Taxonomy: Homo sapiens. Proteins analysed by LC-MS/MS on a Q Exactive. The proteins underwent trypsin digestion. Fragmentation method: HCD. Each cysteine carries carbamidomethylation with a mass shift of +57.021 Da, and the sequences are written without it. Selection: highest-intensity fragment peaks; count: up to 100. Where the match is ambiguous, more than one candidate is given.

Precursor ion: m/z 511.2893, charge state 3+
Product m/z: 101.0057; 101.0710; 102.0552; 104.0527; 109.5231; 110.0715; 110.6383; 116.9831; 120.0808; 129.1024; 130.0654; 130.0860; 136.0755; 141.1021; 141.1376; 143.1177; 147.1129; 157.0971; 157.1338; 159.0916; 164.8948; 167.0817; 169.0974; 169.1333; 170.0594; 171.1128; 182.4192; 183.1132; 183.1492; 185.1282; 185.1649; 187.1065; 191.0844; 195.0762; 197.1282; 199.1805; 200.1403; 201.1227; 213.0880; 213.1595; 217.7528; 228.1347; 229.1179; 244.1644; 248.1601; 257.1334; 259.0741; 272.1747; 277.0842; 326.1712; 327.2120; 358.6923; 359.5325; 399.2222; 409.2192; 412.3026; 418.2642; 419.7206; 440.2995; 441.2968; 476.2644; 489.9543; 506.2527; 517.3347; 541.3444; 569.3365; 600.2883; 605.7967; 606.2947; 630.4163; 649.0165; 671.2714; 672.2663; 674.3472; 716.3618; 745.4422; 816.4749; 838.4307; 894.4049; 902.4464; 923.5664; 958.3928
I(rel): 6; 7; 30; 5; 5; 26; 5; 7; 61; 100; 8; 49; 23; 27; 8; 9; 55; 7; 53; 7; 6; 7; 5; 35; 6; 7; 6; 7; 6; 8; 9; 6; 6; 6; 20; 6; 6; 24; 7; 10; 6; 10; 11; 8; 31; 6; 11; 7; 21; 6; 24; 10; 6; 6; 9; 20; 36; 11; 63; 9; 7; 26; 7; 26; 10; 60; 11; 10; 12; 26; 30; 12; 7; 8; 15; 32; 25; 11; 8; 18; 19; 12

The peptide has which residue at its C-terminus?
Lysine, K.

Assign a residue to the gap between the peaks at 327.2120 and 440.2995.
The spacing comes out at 113.0875. That corresponds to leucine or isoleucine (L/I), residue mass 113.0841.

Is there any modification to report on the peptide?
Yes, namely oxidation on M6.

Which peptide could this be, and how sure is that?
1. RGIIEM(+15.99)ADLVAVTK | high, 99%

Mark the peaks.
ion	m/z
y1-H2O	129.1024
b4	440.2995
b5	569.3365
y1	147.1129
y1-NH3	130.0860
y4	418.2642
y7	745.4422
y2	248.1601
imm E	102.0552
parent-CH4SO+++	489.9543
y5	517.3347
y6	630.4163
y8	816.4749
b3	327.2120
y4-NH3++	201.1227
a4	412.3026
b8	902.4464
b6	716.3618
a5	541.3444
b6++	358.6923
internal-ADLV	399.2222
imm M	104.0527

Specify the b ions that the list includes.
b3, b4, b5, b6 and b8.

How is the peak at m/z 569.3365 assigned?
The peak at m/z 569.3365 comes from b5, that is, the first 5 residues (RGIIE), charge 1+.